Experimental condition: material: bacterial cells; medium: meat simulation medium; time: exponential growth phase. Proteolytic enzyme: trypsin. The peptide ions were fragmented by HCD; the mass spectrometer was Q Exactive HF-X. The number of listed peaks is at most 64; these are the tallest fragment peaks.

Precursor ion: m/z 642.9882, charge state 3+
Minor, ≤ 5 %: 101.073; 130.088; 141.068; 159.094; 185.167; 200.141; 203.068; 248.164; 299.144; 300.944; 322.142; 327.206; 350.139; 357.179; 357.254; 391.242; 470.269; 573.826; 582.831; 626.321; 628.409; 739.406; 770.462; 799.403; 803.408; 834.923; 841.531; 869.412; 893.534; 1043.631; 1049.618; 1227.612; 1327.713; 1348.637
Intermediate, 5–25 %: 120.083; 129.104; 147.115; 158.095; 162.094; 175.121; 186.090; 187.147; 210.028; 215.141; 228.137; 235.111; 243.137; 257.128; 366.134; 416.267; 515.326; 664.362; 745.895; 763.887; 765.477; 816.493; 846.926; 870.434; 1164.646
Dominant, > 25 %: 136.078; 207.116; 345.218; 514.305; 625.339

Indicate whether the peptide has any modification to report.
Yes, the peptide is modified: formylation on S7.

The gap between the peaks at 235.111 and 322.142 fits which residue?
A difference of 87.031 is observed; it matches serine (S), residue mass 87.032.

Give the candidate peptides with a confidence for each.
SFSDYYS(+27.99)GVQHIGIPTK 90%

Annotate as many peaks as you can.
207.116  a2
345.218  y3
136.078  immonium Y
120.083  immonium F
235.111  b2
846.926  y15++
147.115  y1
515.326  y5
664.362  y12++
745.895  y13++
366.134  int(SDY)
1164.646  y11
765.477  y7
129.104  y1-H2O
228.137  int(VQ)
893.534  y8
248.164  y2
628.409  y6
130.088  y1-NH3
203.068  int(SD)
582.831  y11++
803.408  y14++
350.139  int(FSD)
322.142  b3
1049.618  y10
1327.713  y12
573.826  y11-H2O++
327.206  y3-H2O
200.141  int(VQ-CO)
101.073  immonium Q